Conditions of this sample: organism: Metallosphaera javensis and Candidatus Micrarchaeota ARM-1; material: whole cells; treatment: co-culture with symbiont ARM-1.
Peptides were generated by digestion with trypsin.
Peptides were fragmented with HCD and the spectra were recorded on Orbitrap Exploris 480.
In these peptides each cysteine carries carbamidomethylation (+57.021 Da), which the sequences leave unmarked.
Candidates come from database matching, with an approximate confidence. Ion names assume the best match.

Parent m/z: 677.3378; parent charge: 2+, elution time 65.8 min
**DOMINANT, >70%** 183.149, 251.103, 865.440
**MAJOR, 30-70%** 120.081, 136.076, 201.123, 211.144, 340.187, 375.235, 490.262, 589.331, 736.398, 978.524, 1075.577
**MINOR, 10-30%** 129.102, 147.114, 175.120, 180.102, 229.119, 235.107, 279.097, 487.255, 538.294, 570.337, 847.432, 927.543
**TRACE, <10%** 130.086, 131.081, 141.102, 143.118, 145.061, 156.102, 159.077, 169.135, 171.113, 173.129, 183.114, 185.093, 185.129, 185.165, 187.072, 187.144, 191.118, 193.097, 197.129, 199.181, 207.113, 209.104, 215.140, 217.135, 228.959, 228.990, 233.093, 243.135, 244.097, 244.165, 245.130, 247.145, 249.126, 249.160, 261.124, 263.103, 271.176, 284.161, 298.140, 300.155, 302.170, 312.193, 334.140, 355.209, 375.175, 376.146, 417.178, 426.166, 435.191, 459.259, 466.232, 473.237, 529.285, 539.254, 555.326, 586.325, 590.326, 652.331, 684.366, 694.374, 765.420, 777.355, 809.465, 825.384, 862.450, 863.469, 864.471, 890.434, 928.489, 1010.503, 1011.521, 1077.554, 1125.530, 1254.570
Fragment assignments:
120.081  imm F
136.076  imm Y
173.129  int. SI-CO
175.120  y1
183.114  int. SI-H2O
183.149  int. PL-CO
201.123  int. SI
211.144  int. PL
215.140  int. LE-CO
243.135  int. LE
247.145  int. FV
251.103  a2
261.124  int. YP
271.176  y2-NH3
279.097  b2
340.187  int. PLE
375.235  y3
376.146  b3
473.237  y4-NH3
487.255  int. PLEF
490.262  y4
529.285  y9-H2O++
538.294  y9++
586.325  int. PLEFV
589.331  y5
736.398  y6
847.432  y7-H2O
865.440  y7
978.524  y8
1075.577  y9
Rank 1: DYPLEFVN[Deamidated]SIR
Posterior probability: 0.99
Monoisotopic mass: 1352.6612 Da
Error: -0.1 ppm
Share of listed intensity explained: 73%
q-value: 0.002
Observed mass: 1352.661 Da